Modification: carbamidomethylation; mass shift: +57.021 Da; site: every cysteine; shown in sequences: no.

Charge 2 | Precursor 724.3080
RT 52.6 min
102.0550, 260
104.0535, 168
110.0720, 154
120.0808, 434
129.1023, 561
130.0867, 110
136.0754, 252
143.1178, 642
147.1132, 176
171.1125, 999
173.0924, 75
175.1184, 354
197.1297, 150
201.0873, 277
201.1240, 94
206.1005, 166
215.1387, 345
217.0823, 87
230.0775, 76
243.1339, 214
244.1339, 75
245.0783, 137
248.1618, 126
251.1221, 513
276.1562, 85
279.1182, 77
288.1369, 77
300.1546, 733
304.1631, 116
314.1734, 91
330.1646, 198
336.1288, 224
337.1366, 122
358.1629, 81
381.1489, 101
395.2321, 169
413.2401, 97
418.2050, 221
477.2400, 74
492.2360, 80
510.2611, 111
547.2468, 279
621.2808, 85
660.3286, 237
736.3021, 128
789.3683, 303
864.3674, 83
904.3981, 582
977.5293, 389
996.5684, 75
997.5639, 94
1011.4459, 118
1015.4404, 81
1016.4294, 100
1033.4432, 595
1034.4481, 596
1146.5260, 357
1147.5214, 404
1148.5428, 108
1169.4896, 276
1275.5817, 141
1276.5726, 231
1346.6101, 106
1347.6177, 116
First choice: MFGTFQDETDEK
Match confidence: almost certain
Close rivals: none close
PTMs: none | Formula: C62H90N14O24S | Monoisotopic mass: 1446.5973 Da | Error: +2.9 ppm | Share of listed intensity explained: 22% | Bonds covered: 8 of 11 | Precursor neutral mass: 1446.601 Da | Order taken from the database: M1-F2, G3-T4, T9-D10
Matched peaks: imm. E = 102.0550, imm. M = 104.0535, imm. F = 120.0808, y1-H2O = 129.1023, y1-NH3 = 130.0867, y1 = 147.1132, a2 = 251.1221, y2 = 276.1562, b2 = 279.1182, y4 = 492.2360, y5 = 621.2808, y6 = 736.3021, y7 = 864.3674, y8 = 1011.4459, y10 = 1169.4896

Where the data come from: The digesting enzyme was trypsin. Note that the data were acquired on Q Exactive HF-X with HCD fragmentation.